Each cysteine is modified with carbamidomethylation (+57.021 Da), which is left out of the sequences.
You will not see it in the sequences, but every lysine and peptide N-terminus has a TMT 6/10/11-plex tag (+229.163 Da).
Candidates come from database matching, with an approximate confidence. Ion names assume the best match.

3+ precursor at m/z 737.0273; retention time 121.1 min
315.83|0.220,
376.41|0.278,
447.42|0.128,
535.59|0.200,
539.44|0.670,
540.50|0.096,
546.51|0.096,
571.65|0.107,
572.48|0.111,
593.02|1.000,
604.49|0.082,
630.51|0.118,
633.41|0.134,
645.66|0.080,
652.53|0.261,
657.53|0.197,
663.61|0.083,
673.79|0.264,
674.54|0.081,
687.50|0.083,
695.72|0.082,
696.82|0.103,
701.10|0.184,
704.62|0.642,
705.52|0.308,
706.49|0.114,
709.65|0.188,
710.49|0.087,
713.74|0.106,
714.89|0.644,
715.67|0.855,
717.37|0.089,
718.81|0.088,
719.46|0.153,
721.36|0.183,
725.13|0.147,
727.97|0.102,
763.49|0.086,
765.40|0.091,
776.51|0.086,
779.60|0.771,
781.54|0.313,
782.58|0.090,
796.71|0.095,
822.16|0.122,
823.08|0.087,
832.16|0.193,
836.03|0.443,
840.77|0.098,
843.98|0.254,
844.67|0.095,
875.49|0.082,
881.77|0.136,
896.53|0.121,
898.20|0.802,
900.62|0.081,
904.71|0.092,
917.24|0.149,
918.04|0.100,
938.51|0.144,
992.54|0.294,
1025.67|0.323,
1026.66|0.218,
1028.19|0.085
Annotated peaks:
376.41,y1
539.44,y2
652.53,y3
781.54,y4
896.53,y5
1025.67,y6
630.51,b3
315.83,b3 2+
535.59,b6 2+
593.02,b7 2+
657.53,b8 2+
714.89,b9 2+
779.60,b10 2+
836.03,b11 2+
763.49,y4-H2O
776.51,b4-NH3
540.50,y2 isotope
782.58,y4 isotope
1026.66,y6 isotope
Best match: REDYFEDEDEIYK [almost certain, 99%]
Elemental formula: C93[13C]8H147N19[15N]2O34
Precursor error: -1.3 ppm
Share of listed intensity explained: 44%
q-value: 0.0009
From protein: G-protein coupled receptor-associated sorting protein 2 (Gprasp2, Q8BUY8)
Precursor neutral mass: 2208.060 Da
Order not fixed by the main ion series: R1-D3, Y4-E6

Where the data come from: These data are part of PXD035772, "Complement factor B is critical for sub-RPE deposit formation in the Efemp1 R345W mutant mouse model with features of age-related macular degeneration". This one is from Mus musculus. The enzyme used for digestion was trypsin. The fragmentation method was CID, and the measurements were made on Orbitrap Fusion Lumos. Fragment tolerance: 0.5 m/z.